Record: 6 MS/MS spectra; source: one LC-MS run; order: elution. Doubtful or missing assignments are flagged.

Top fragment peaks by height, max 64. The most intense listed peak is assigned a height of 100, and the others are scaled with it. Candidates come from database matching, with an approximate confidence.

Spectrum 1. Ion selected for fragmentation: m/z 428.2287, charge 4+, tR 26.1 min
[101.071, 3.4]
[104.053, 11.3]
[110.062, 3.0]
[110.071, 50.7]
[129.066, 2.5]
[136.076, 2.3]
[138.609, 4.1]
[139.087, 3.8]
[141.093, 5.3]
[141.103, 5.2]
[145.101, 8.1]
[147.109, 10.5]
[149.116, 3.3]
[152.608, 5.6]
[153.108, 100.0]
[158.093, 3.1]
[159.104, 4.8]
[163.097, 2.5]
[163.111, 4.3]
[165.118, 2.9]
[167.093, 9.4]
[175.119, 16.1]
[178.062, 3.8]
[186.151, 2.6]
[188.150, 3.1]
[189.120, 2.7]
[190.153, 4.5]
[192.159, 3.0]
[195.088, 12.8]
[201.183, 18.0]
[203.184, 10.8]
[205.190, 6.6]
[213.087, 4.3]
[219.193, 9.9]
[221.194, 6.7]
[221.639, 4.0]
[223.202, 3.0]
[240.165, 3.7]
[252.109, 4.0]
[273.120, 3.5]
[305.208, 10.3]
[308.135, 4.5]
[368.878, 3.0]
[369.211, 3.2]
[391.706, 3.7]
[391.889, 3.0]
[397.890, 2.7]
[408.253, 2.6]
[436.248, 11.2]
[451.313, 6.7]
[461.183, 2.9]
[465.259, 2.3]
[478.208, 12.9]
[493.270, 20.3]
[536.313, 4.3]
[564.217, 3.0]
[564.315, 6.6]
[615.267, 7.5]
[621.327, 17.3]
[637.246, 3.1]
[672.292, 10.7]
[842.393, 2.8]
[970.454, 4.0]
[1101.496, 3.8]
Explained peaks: no ion series assigned
Likeliest peptide: unidentified

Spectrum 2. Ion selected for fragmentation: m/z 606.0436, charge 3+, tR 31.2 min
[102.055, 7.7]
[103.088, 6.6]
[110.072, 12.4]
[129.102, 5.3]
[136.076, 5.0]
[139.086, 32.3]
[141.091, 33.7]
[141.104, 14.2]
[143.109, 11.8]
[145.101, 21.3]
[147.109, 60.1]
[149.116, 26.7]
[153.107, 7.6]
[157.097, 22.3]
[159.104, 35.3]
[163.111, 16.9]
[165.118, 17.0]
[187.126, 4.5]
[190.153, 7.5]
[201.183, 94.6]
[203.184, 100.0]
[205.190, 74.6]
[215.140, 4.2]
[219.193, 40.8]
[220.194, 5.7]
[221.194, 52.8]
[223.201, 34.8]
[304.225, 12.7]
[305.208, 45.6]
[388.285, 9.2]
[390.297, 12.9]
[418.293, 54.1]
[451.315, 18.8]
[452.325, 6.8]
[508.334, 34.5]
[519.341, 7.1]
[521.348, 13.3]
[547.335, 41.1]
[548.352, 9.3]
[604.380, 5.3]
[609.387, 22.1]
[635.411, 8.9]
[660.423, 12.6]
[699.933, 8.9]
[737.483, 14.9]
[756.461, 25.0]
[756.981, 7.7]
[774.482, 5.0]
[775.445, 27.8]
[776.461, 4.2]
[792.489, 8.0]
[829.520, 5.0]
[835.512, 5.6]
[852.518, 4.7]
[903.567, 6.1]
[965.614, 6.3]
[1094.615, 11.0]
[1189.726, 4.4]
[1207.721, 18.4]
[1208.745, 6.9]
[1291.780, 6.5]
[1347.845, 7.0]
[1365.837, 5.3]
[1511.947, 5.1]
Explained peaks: 451.315 y1, 508.334 y2, 609.387 y3, 521.348 y4(2+), 635.411 y6(2+), 699.933 y7(2+), 418.293 b1, 547.335 b2, 660.423 b3, 775.445 b4, 604.380 b5(2+), 1365.837 b7, 1189.726 b5-18, 1291.780 b6-17, 390.297 a1, 519.341 a2, 102.055 imm(E)
Likeliest peptide: [iTRAQ8plex]-IELDK[iTRAQ8plex]TGK[iTRAQ8plex]
Confidence: strong, 95%
Chemical formula: C60[13C]21H142N19[15N]3O23
Theoretical neutral mass: 1815.1234 Da
Protein: Versican core protein (VCAN, A0A452G645)

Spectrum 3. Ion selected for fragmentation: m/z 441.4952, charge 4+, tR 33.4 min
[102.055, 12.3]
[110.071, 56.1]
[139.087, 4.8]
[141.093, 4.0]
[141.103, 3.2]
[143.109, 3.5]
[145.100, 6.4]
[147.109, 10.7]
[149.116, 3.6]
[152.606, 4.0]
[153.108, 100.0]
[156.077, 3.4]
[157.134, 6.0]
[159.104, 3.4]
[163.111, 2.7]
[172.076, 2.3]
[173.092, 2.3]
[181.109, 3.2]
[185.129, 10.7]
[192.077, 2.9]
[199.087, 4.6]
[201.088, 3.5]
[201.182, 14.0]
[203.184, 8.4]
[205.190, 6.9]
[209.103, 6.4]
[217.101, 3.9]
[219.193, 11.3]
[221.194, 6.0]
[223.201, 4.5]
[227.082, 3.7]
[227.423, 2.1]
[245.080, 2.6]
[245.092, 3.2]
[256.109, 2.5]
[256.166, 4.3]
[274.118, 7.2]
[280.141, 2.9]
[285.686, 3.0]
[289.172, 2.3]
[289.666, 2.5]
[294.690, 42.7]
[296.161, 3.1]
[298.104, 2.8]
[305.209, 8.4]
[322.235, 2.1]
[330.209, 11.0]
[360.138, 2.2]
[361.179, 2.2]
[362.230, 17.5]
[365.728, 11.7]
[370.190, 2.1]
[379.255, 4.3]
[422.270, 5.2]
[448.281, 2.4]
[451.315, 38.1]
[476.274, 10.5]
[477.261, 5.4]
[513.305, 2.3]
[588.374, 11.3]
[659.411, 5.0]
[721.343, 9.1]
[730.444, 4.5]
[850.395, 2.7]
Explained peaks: no ion series assigned
Likeliest peptide: no confident match

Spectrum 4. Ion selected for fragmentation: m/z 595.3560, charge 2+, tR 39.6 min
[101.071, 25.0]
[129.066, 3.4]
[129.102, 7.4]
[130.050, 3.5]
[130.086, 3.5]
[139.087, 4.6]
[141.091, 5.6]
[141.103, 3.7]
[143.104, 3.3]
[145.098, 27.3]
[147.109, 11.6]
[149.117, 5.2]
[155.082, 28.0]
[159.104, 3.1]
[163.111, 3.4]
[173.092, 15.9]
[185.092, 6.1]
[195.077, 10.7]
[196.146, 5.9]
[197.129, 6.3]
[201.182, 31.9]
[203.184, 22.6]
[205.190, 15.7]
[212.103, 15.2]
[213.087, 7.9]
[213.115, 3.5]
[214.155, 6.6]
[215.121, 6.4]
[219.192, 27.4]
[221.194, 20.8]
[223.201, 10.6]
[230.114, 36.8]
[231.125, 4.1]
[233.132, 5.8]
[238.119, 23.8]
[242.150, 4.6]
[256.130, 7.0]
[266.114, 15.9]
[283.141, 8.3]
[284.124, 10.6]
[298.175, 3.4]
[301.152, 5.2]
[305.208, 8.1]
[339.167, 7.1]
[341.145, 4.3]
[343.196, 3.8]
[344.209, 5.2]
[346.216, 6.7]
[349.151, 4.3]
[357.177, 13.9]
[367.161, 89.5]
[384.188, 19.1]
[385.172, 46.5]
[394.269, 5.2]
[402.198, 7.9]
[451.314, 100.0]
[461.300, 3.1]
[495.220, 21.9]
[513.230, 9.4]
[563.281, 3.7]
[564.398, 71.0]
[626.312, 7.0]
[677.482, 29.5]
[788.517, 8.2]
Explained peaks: 451.314 y1, 564.398 y2, 677.482 y3, 384.188 b3, 513.230 b4, 626.312 b5, 788.517 y4-18, 495.220 b4-18, 305.208 tag ion
Likeliest peptide: [Acetyl]-MPLELIK[iTRAQ8plex]
Confidence: very weak, 30%

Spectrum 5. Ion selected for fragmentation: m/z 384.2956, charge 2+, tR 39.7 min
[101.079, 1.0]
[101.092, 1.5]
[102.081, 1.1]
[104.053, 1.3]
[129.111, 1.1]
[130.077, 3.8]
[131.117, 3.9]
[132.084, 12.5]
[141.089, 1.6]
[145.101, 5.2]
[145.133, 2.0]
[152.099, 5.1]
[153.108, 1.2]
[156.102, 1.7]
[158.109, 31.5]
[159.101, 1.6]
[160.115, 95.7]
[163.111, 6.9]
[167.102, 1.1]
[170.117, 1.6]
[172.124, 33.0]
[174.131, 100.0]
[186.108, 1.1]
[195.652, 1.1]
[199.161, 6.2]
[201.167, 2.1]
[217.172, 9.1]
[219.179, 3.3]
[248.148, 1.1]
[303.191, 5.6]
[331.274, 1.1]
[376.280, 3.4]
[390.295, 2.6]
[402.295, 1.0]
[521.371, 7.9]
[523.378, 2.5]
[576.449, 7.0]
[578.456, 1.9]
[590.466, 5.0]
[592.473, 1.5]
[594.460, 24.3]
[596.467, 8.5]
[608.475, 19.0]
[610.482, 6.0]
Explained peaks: no ion series assigned
Likeliest peptide: unassigned

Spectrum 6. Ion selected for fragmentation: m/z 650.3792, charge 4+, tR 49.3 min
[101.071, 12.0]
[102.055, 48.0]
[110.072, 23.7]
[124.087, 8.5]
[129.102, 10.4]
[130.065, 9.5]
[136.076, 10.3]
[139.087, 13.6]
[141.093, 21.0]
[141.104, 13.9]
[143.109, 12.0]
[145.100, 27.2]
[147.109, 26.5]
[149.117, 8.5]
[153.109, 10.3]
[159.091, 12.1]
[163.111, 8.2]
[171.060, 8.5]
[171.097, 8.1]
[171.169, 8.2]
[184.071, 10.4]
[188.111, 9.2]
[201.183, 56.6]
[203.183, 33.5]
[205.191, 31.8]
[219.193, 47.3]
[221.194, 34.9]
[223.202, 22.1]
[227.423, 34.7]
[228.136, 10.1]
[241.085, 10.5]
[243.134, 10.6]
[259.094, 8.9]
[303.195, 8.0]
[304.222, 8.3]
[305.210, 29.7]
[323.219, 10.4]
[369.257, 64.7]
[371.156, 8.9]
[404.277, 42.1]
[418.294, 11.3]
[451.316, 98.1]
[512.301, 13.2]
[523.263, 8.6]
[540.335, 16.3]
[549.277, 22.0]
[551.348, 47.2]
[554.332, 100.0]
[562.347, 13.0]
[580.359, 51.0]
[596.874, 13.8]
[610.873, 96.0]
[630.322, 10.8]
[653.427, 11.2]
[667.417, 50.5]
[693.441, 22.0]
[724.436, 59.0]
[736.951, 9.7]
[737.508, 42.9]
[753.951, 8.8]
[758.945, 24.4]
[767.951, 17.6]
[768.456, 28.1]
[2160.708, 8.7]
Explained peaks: 451.316 y1, 580.359 y2, 693.441 y3, 737.508 b1, 369.257 b1(2+), 554.332 b5(2+), 610.873 b6(2+), 667.417 b7(2+), 724.436 b8(2+), 767.951 b9(2+), 562.347 y2-18, 758.945 b9-18(2+), 243.134 int. EL, 371.156 int. PSGE, 102.055 imm(E), 305.210 tag ion, 768.456 b9(2+) 13C
Likeliest peptide: [iTRAQ8plex]-K[iTRAQ8plex]PSGELLNSLEELEK[iTRAQ8plex]
Confidence: very strong, 98%
Chemical formula: C94[13C]21H196N27[15N]3O36
Theoretical neutral mass: 2597.5044 Da

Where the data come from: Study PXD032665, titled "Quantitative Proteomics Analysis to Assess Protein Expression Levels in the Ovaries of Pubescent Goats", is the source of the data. Taxon: Capra hircus. Experimental condition: strain: Anhui white goat; material: ovary; itraq mix: prepubertal and pubertal ovaries. The protein sample was treated with trypsin for digestion. MS instrument: Q Exactive HF.